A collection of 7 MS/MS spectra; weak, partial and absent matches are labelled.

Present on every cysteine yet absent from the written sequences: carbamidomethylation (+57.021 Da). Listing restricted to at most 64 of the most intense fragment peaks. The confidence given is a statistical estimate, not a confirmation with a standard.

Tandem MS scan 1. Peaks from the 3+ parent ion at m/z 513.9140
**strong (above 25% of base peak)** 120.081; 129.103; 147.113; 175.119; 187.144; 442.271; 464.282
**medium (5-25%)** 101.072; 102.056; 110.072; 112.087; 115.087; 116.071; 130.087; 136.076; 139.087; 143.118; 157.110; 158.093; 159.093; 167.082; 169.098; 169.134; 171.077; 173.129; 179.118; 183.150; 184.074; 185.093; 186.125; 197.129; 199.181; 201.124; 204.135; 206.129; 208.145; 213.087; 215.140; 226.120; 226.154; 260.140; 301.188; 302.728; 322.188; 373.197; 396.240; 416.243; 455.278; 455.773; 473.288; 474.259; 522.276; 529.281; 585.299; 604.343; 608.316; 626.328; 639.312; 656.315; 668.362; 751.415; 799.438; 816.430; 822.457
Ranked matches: {"KPVDEVFPSS(ph)PTR at M+1": "uncertain, 55%", "KPVDEVFPS(ph)SPTR at M+1": "outside chance, 20%"}
The fragments leave the site open.
Peak annotations (top candidate):
175.119: y(1)
226.154: b(2)
668.362: b(6)
157.110: y(1)-18
158.093: y(1)-17
529.281: y(5)-98
626.328: y(6)-98
608.316: y(11)-98(2+)
208.145: b(2)-18
102.056: imm E
112.087: imm R-17
120.081: imm F

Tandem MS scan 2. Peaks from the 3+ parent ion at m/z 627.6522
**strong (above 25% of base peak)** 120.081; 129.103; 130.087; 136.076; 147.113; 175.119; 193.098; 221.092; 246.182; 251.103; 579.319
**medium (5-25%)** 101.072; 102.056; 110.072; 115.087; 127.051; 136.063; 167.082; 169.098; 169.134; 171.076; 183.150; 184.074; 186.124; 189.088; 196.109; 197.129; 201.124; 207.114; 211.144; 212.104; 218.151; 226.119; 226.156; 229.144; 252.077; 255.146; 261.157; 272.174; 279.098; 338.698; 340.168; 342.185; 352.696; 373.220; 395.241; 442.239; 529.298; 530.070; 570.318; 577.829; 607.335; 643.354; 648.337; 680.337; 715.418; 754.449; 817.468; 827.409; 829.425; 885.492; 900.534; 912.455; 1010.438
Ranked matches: {"TSPNQAS(ph)TIGKPLMINK at M+1": "outside chance, 30%", "TS(ph)PNQASTIGKPLMINK at M+1": "outside chance, 25%", "TSPNQAST(ph)IGKPLMINK at M+1": "outside chance, 20%"}
The fragments leave the site open.
Peak annotations (top candidate):
147.113: y(1)
261.157: y(2)
715.418: y(6)
900.534: y(8)
189.088: b(2)
129.103: y(1)-18
130.087: y(1)-17
171.076: b(2)-18
101.072: imm Q

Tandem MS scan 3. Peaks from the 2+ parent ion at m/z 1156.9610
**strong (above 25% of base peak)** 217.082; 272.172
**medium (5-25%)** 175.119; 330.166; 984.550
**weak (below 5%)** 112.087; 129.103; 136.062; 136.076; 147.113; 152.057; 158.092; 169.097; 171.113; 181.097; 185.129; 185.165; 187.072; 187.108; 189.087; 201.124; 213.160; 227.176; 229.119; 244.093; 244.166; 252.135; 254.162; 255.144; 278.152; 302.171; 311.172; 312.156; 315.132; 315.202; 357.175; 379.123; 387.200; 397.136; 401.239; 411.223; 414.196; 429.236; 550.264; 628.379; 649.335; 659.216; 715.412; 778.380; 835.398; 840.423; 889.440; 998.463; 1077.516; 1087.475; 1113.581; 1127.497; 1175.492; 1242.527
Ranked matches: {"SELVES(ph)DTEDEGYEVYDPR at M+1": "uncertain, 50%", "SELVESDT(ph)EDEGYEVYDPR at M+1": "uncertain, 50%"}
The fragments leave the site open.
Protein: C2H2-type domain-containing protein (NCU09973, Q7S0L3)
Taxon: Neurospora crassa
Peak annotations (top candidate):
175.119: y(1)
272.172: y(2)
387.200: y(3)
550.264: y(4)
649.335: y(5)
778.380: y(6)
998.463: y(8)
1127.497: y(9)
1242.527: y(10)
217.082: b(2)
330.166: b(3)
429.236: b(4)
158.092: y(1)-17
254.162: y(2)-18
255.144: y(2)-17
312.156: b(3)-18
411.223: b(4)-18
189.087: a(2)
302.171: a(3)
401.239: a(4)
185.165: int LV-28
187.072: int EG
201.124: int VE-28
213.160: int LV
229.119: int VE
112.087: imm R-17
136.076: imm Y

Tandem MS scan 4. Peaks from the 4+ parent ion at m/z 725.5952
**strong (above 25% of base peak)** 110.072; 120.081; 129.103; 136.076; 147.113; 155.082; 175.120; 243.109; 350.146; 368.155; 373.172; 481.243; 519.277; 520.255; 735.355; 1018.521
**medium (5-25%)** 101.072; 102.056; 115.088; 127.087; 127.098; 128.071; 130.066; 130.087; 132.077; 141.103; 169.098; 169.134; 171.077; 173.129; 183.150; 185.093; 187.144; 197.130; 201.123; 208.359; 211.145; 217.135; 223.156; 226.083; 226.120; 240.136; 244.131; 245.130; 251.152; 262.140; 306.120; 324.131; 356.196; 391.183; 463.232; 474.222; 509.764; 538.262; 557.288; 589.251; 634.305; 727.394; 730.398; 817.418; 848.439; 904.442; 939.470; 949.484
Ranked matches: {"ETHLGPLSSPFSRS(ph)PSTSTITDKEDK at M+2": "outside chance, 30%", "ETHLGPLSSPFSRSPSTS(ph)TITDKEDK at M+2": "outside chance, 25%", "ETHLGPLSS(ph)PFSRSPSTSTITDKEDK at M+2": "outside chance, 10%", "ETHLGPLSSPFS(ph)RSPSTSTITDKEDK at M+2": "outside chance, 5%"}
The fragments leave the site open.
Peak annotations (top candidate):
147.113: y(1)
262.140: y(2)
391.183: y(3)
519.277: y(4)
634.305: y(5)
735.355: y(6)
848.439: y(7)
949.484: y(8)
368.155: b(3)
481.243: b(4)
538.262: b(5)
129.103: y(1)-18
130.087: y(1)-17
244.131: y(2)-18
373.172: y(3)-18
939.470: y(17)-98(2+)
350.146: b(3)-18
463.232: b(4)-18
520.255: b(5)-18
817.418: b(8)-18
102.056: a(1)
127.087: int GP-28
155.082: int GP
173.129: int LS-28
183.150: int PL-28
185.093: int SP
201.123: int LS
211.145: int PL
217.135: int PF-28
223.156: int HL-28
245.130: int PF
251.152: int HL
474.222: int TDKE
110.072: imm H
120.081: imm F

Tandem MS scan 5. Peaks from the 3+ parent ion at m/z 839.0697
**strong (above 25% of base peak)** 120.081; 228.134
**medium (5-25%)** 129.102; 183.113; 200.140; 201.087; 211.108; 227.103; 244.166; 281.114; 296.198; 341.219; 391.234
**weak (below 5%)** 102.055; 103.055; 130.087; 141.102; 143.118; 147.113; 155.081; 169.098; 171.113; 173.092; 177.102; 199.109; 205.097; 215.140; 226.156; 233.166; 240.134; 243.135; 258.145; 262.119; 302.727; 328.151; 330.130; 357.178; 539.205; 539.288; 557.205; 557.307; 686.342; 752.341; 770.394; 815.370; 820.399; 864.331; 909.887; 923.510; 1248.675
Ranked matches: {"LNIEPETNDAAPIDHS(ph)QVVFPK at M+1": "probable, 90%"}
Modifications: phosphorylation on S16
Matched intensity: 73%
Protein: ZZ type zinc finger domain-containing protein (NCU04272, V5IMT4)
Taxon: Neurospora crassa
Peak annotations:
147.113: y(1)
244.166: y(2)
391.234: y(3)
228.134: b(2)
341.219: b(3)
129.102: y(1)-18
130.087: y(1)-17
226.156: y(2)-18
923.510: y(8)-98
1248.675: y(11)-98
211.108: b(2)-17
200.140: a(2)
141.102: int AP-28
169.098: int AP
199.109: int EP-28
215.140: int IE-28
227.103: int EP
240.134: int AAP
243.135: int IE
328.151: int PET
357.178: int NIE
102.055: imm E
120.081: imm F

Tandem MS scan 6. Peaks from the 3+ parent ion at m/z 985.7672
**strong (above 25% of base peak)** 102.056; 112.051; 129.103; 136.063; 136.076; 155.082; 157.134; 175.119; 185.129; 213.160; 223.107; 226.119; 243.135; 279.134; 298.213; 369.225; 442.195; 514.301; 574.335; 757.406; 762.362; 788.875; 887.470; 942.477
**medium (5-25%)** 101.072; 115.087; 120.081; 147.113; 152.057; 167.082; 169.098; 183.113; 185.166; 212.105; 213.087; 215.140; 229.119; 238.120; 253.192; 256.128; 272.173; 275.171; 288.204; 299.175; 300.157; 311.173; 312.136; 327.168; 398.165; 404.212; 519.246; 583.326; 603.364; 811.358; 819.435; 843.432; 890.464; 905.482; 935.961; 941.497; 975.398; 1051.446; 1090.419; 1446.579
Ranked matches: {"YPQQQYQDYPMTES(ph)PQAGTSPSSKR at M+1": "uncertain, 55%"}
Peak annotations:
175.119: y(1)
574.335: y(5)
819.435: y(8)
890.464: y(9)
1051.446: b(8)
101.072: imm Q
102.056: imm E
136.076: imm Y

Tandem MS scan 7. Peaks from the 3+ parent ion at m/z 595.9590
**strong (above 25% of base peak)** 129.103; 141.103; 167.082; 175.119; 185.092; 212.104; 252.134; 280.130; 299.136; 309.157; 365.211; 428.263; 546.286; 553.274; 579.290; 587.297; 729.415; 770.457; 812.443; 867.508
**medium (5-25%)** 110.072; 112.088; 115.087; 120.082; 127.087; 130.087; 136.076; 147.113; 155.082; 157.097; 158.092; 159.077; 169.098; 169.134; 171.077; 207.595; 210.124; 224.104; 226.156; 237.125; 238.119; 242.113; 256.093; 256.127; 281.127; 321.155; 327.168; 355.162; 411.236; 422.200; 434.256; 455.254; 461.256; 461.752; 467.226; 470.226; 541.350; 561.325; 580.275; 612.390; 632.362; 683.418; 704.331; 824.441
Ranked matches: {"EGSVPNS(ph)PAPSAALPVGR": "favoured, 75%", "EGS(ph)VPNSPAPSAALPVGR": "outside chance, 15%"}
The fragments leave the site open.
Protein: Translation initiation factor 4B (NCU00457, Q7RXY7)
Taxon: Neurospora crassa
Peak annotations (top candidate):
175.119: y(1)
428.263: y(4)
541.350: y(5)
612.390: y(6)
683.418: y(7)
770.457: y(8)
867.508: y(9)
434.256: y(9)(2+)
470.226: b(5)
158.092: y(1)-17
411.236: y(4)-17
461.256: y(10)-17(2+)
256.093: b(3)-18
355.162: b(4)-18
159.077: a(2)
327.168: int APSA
112.088: imm R-17

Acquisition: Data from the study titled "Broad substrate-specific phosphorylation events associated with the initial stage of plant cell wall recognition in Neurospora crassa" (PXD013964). The sample originates from Neurospora crassa. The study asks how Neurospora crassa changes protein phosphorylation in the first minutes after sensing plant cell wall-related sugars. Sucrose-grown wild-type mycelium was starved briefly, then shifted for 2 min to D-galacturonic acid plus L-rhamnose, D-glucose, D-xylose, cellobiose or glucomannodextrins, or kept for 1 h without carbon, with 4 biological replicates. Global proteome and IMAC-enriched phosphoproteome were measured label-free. Proteolysis: trypsin. Instrument used: Q Exactive.